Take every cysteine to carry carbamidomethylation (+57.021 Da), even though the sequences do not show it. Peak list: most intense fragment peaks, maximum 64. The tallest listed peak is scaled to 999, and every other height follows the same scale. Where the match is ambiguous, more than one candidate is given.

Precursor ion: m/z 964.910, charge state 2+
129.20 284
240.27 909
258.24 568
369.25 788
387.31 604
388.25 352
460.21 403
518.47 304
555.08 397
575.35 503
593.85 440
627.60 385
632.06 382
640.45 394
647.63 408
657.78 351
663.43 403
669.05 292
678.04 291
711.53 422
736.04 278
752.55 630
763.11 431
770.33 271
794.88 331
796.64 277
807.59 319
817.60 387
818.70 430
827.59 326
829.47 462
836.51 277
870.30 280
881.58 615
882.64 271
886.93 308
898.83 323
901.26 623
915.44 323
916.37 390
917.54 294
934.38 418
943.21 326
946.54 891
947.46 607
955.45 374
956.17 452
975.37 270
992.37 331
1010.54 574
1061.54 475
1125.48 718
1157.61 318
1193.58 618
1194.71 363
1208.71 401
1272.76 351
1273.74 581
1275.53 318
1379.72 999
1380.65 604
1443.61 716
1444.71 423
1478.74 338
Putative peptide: EQEVGNFDEEIDTTM[+15.9949]R - very strong
Modified residues: oxidation on M15
Elemental formula: C78H121N21O34S
Backbone bonds with an ion: 8 of 15
Protein: ATP-binding cassette sub-family A member 6 (ABCA6, Q8N139)
Observed mass: 1927.805 Da
Stretches of unproven order: E1-Q2, G5-N6, I11-R16
Interpreted peaks: [(240.27, "b2-H2O"), (258.24, "b2"), (369.25, "b3-H2O"), (387.31, "b3"), (640.45, "b6-NH3"), (752.55, "y6"), (836.51, "y14++"), (881.58, "y7"), (882.64, "y7 isotope"), (956.17, "precursor-H2O++"), (1010.54, "y8"), (1125.48, "y9"), (1272.76, "y10"), (1443.61, "y12"), (1444.71, "y12 isotope")]

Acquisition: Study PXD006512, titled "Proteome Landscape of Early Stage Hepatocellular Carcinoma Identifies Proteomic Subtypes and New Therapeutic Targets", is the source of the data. Derived from Homo sapiens. Protease used: trypsin. The instrument in this experiment was Orbitrap Fusion; ions were fragmented by HCD. Fragment masses are of low resolution, good to about 0.5 m/z.